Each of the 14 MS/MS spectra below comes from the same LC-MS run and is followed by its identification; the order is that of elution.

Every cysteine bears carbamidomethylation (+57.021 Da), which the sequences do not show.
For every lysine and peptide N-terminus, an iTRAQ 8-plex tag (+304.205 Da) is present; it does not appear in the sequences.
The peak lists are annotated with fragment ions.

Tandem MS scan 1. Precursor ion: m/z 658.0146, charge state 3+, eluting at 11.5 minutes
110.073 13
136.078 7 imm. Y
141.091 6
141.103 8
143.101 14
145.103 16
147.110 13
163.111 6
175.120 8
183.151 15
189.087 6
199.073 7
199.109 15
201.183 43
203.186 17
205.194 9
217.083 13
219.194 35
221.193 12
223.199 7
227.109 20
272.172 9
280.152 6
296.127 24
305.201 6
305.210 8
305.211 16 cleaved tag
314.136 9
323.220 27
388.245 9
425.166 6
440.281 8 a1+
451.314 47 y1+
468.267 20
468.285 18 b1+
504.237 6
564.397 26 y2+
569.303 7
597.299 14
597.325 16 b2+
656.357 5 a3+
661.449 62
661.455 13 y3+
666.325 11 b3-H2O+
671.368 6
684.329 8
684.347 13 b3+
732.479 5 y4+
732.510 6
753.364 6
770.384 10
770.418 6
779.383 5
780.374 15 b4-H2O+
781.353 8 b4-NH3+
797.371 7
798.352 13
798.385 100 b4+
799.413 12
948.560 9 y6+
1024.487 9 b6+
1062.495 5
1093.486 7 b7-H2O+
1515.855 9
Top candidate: YESNPESEAPLK, firm
Bond coverage: 9 of 11; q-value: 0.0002; Observed mass: 1971.022 Da

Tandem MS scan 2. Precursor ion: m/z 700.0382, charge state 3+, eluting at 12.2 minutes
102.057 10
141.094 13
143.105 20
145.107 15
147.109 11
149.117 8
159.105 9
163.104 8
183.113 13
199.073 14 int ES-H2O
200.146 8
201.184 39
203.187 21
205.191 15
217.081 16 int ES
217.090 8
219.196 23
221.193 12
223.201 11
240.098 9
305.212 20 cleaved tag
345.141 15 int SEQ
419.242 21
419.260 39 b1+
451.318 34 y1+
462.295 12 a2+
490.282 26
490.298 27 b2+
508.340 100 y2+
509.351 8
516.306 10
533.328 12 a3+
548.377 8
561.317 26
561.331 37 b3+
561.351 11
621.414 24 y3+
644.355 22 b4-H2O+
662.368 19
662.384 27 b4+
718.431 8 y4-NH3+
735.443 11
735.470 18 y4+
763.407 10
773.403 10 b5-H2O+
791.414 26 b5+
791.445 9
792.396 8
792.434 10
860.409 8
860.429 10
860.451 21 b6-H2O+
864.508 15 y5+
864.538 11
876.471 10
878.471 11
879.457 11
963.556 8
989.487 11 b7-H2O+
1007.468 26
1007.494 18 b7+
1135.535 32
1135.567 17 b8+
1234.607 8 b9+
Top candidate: NAATESEQVENLGK, firm
Bond coverage: 12 of 13; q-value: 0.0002; Observed mass: 2097.093 Da

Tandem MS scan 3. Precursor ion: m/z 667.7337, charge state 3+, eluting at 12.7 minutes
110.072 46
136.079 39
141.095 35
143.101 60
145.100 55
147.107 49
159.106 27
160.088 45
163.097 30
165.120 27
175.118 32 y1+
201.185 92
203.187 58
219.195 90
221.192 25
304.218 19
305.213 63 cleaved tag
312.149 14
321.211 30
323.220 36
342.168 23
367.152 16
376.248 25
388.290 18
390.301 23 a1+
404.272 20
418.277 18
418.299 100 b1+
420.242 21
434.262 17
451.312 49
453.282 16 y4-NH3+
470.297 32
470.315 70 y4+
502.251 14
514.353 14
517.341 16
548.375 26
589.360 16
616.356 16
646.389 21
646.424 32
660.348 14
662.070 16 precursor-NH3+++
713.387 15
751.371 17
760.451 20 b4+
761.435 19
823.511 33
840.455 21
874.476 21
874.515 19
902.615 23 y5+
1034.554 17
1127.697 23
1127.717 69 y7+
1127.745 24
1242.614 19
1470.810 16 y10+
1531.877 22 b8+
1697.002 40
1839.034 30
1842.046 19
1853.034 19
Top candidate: ILDNNPQKPVVR, firm
Bond coverage: 7 of 11; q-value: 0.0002; Observed mass: 2000.179 Da

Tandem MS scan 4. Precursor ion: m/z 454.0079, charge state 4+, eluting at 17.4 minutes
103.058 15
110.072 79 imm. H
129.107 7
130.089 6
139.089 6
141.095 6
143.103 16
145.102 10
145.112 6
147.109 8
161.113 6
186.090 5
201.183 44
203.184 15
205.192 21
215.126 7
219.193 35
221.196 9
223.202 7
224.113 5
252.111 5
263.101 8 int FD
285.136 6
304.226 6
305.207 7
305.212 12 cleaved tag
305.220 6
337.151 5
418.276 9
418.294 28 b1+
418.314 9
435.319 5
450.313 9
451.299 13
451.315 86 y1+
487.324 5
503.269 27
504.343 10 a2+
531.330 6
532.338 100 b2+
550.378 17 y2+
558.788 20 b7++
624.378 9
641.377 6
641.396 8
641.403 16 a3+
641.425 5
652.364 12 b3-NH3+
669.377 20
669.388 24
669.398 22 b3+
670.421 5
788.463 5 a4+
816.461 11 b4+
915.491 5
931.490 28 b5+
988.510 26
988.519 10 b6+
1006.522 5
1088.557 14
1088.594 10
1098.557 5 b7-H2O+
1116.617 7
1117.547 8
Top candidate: LNHFDGQFVK, firm
Bond coverage: 9 of 9; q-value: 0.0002; Observed mass: 1812.002 Da

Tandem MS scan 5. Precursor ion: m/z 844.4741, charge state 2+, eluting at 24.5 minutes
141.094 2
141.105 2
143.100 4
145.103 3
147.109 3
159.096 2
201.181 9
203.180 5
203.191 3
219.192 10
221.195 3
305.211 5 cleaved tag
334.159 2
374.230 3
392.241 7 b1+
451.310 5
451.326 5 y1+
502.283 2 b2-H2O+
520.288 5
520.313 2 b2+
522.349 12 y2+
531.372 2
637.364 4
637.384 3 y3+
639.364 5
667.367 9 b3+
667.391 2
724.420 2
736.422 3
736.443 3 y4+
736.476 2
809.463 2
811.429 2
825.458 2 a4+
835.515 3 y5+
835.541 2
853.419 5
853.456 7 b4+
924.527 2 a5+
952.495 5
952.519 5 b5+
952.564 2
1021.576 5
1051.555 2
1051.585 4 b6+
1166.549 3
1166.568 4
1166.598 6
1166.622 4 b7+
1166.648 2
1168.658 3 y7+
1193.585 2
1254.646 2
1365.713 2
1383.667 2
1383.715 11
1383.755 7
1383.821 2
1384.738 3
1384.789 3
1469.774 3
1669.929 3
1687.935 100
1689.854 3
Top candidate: SQFWVVDAK, firm
Bond coverage: 8 of 8; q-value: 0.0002; Observed mass: 1686.934 Da

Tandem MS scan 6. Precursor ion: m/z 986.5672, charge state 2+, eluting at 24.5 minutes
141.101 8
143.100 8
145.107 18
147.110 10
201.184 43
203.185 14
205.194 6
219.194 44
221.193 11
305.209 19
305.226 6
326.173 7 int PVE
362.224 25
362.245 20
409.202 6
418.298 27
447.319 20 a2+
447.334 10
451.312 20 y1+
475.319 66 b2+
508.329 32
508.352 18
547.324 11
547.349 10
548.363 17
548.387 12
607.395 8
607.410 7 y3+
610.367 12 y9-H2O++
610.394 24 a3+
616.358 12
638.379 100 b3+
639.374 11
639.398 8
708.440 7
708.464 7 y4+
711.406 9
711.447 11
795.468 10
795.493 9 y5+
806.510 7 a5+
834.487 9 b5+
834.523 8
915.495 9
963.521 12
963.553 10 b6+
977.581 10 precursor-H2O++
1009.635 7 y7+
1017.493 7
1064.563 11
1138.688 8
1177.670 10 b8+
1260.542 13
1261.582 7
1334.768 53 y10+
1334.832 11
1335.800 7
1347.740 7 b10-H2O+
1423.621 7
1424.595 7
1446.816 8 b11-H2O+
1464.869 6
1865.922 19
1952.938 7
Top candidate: GLYPVETISTVGK, firm
Bond coverage: 8 of 12; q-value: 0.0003; Observed mass: 1971.120 Da

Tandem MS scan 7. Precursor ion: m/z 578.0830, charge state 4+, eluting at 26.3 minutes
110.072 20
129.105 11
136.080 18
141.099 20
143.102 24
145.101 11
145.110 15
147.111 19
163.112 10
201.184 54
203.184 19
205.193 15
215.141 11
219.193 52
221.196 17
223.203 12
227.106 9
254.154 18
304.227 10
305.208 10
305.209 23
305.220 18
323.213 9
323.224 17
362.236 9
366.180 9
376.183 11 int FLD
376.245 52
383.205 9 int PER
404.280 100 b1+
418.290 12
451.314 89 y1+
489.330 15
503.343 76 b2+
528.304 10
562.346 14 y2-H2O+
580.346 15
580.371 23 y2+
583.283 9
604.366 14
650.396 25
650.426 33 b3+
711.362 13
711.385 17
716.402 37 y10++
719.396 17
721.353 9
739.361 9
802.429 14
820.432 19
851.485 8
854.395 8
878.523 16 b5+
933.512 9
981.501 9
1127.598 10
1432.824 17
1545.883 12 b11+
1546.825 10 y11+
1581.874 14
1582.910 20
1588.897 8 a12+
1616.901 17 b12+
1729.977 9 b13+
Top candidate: VVFLDPERPTSALEK, firm
Bond coverage: 9 of 14; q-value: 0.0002; Observed mass: 2308.303 Da

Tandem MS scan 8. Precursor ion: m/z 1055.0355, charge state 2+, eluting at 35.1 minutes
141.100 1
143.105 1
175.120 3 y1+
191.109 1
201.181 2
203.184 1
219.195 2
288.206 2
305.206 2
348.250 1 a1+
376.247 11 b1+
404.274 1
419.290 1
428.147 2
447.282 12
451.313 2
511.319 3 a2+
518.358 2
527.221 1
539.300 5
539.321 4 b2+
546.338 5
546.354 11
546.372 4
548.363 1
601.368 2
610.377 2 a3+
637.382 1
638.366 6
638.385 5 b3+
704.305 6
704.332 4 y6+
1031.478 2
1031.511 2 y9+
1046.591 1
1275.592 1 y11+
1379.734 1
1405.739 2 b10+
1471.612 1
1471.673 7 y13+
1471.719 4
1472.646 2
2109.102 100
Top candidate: AYVPVEDVLDGEEVDR, good
Bond coverage: 7 of 15; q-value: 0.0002; Observed mass: 2108.056 Da

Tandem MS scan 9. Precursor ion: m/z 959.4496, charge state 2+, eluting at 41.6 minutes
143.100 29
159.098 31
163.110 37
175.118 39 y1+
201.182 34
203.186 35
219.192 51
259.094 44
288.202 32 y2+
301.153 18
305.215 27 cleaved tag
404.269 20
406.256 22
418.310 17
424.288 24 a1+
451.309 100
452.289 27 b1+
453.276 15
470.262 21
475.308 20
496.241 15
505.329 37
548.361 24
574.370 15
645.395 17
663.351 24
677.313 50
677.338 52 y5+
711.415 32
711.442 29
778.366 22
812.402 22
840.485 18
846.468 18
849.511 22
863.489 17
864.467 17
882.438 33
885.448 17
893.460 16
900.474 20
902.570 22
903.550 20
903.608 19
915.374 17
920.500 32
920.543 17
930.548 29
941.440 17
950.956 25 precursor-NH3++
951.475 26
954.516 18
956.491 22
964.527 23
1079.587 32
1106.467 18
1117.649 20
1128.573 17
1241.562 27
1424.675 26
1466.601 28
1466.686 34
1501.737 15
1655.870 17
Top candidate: FTQMQWDMEELR, good
Bond coverage: 4 of 11; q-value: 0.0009; Observed mass: 1916.885 Da

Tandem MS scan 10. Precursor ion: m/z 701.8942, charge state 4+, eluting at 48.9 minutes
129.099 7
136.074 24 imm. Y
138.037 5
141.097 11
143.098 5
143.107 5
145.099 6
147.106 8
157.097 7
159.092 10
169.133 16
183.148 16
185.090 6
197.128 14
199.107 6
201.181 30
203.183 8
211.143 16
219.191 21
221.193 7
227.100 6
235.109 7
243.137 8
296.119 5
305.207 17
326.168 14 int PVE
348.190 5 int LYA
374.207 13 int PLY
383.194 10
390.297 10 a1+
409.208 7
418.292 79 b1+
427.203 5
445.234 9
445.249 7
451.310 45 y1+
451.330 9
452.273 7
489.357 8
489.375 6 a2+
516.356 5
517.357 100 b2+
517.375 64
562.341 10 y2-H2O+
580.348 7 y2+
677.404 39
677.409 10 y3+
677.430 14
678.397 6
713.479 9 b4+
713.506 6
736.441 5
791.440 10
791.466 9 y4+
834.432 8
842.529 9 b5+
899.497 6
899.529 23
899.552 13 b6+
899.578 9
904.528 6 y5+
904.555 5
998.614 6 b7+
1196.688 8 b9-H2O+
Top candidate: LVPVEGVESPLYALEINPEK, firm
Bond coverage: 11 of 19; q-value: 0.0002; Observed mass: 2803.548 Da

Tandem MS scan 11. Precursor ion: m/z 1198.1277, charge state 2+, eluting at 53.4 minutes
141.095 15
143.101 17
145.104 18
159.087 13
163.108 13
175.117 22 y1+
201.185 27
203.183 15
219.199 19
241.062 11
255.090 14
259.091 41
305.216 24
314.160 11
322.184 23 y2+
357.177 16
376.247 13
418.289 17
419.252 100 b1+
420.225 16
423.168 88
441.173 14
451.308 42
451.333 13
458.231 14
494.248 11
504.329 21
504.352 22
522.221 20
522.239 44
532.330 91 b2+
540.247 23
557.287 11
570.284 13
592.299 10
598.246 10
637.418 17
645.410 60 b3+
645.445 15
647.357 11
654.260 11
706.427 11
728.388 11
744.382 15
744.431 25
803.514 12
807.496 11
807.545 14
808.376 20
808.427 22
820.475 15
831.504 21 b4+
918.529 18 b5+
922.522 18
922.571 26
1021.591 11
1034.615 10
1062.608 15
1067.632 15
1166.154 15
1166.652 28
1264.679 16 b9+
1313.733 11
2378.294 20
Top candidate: NILWSTTGSPLIPLM[Oxidation]EFR, good
Bond coverage: 8 of 17; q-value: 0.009; Protein match: UspA domain-containing protein (Ahy_A03g016709, A0A445E443); Observed mass: 2394.241 Da

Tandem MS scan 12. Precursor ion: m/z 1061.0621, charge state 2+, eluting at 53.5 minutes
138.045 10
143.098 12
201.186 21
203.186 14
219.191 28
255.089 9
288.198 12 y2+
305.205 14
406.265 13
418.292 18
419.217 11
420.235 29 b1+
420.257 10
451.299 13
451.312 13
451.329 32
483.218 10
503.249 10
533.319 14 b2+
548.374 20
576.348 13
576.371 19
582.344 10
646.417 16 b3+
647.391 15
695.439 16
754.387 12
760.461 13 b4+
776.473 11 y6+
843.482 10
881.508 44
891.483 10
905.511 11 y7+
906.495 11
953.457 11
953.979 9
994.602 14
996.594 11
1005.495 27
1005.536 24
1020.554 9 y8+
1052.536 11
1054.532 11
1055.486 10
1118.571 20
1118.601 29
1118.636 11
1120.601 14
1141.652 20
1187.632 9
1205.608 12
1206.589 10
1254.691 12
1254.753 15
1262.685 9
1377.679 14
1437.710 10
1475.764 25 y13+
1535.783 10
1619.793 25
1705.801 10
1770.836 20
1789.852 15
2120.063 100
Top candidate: DLINNGGLDELVFELR, good
Bond coverage: 8 of 15; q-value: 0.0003; Observed mass: 2120.110 Da

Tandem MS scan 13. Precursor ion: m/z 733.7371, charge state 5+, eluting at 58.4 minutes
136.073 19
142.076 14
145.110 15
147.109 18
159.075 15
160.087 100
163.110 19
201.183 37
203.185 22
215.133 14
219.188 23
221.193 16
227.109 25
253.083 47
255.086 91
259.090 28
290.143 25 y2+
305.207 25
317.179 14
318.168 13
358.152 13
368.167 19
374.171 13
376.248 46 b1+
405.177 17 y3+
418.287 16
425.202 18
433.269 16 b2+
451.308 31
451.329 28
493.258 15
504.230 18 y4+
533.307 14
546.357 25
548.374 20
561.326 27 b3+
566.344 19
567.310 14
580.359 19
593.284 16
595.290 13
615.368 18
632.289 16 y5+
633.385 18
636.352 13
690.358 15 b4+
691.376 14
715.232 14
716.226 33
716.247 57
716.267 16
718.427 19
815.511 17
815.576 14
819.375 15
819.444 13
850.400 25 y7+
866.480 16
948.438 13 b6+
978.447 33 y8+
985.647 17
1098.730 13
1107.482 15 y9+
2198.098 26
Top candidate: AGQEEENEGGNIFSGFTPEFLEQAFQVDDR, good
Bond coverage: 12 of 29; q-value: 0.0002; Observed mass: 3663.649 Da

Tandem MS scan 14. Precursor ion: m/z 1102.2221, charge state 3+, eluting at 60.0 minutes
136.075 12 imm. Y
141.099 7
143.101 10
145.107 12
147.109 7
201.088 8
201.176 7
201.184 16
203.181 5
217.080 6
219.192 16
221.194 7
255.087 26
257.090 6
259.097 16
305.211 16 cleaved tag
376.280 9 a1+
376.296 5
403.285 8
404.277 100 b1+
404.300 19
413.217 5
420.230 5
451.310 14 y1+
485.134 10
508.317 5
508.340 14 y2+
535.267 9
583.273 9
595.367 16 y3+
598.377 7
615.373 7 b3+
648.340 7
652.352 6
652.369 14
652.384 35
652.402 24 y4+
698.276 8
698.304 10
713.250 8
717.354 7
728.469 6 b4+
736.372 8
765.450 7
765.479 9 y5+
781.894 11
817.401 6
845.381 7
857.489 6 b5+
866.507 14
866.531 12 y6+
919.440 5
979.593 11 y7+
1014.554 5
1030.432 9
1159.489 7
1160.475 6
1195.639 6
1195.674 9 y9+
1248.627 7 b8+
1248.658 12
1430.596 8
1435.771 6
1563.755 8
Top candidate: VPNLEEDFGQEAAEYLSELTLGSGK, firm
Bond coverage: 13 of 24; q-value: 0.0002; Observed mass: 3303.644 Da

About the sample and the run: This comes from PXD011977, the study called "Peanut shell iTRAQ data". The sample was taken from Arachis hypogaea. Proteomic identification and quantitation of peanut shells under different treatment conditions. Samples were iTRAQ-labelled, pooled into two multiplexed sets, and each set was separated into high-pH reversed-phase fractions analysed by LC-MS/MS. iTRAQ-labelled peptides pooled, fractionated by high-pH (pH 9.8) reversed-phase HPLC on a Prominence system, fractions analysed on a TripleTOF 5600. Sample details: run type: fraction series; material: shell; extract: high-pH reversed-phase peptide fraction; itraq channels: mixed treatment conditions. Proteins were cut into peptides with trypsin. What were the spectra measured on? TripleTOF 5600.